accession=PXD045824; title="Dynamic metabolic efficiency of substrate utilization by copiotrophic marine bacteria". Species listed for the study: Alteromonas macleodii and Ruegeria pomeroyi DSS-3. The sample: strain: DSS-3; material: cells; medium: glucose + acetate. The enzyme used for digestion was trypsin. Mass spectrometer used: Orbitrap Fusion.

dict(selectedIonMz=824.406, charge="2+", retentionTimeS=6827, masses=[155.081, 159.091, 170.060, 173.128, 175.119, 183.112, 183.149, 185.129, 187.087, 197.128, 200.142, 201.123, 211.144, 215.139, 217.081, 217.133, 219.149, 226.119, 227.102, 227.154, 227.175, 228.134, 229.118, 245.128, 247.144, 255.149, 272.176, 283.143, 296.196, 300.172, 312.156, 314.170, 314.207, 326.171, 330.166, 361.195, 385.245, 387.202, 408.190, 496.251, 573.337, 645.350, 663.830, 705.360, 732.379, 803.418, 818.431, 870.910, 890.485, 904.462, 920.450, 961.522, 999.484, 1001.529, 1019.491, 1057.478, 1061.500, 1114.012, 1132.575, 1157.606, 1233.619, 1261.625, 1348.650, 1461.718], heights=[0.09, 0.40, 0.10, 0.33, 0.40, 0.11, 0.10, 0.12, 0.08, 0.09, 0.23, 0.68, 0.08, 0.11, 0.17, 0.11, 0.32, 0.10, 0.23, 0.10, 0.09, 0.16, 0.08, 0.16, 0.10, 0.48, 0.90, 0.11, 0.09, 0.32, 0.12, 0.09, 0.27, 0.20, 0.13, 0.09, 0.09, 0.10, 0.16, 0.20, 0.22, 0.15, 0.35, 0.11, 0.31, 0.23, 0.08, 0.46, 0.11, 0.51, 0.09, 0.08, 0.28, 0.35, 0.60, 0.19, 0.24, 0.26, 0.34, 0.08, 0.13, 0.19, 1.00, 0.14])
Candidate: WLSELDTASGNLWR
Chance of being right: 0.99
Chemical formula: C74H110N20O23
Share of listed intensity explained: 41%
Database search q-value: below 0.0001
Protein match: Uncharacterized protein (SPO2724, Q5LPX2)
Taxon: Ruegeria pomeroyi
Precursor neutral mass: 1646.797 Da
Stretches of unproven order: G10-L12
Ions assigned: 159.091 -> imm W | 175.119 -> y1 | 272.176 -> a2 | 300.172 -> b2 | 312.156 -> internal-LSE-H2O | 330.166 -> internal-LSE | 361.195 -> y2 | 387.202 -> b3 | 645.350 -> y5 | 732.379 -> y6 | 803.418 -> y7 | 904.462 -> y8 | 1019.491 -> y9 | 1132.575 -> y10 | 1261.625 -> y11 | 1348.650 -> y12 | 1461.718 -> y13